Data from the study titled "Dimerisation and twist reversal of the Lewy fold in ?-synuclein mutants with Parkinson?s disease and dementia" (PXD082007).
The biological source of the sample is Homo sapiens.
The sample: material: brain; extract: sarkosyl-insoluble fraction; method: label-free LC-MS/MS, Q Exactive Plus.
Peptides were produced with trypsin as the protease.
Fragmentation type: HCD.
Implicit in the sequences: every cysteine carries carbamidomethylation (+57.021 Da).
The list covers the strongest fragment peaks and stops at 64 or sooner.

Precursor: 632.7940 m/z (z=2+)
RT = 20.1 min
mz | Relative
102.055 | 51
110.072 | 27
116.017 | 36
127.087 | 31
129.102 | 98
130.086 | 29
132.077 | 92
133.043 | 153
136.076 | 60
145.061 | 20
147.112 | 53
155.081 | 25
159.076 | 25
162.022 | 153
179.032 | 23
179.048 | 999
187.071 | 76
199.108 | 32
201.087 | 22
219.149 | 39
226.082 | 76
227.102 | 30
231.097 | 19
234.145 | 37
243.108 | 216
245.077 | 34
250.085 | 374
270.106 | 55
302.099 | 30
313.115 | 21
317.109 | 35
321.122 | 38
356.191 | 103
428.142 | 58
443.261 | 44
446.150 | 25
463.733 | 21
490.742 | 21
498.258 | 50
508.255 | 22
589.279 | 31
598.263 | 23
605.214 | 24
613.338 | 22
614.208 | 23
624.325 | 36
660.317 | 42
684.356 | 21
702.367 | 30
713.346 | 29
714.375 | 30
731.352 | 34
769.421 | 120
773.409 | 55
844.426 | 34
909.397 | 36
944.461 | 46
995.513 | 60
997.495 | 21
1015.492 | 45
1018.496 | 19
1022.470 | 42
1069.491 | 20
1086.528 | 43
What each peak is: 179.048 is y1, 250.085 is y2, 321.122 is y3, 909.397 is y8, 1022.470 is y9, 243.108 is b2, 356.191 is b3, 714.375 is b6, 944.461 is b8, 1015.492 is b9, 508.255 is b9 2+, 1086.528 is b10, 226.082 is b2-NH3, 463.733 is b8-H2O 2+, 997.495 is b9-H2O, 201.087 is internal EA, 231.097 is internal ET, 102.055 is immonium E, 133.043 is immonium C(cam)
Match: NQLKETTEAAC - 99%
Theoretical neutral mass: 1263.5765 Da
Error: -2.4 ppm
Share of listed intensity explained: 56%
Cleavages seen: 6 of 10
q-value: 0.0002
From protein: Glutathione S-transferase kappa 1 (GSTK1, Q9Y2Q3)
Protein positions: 166-176
Organism: Homo sapiens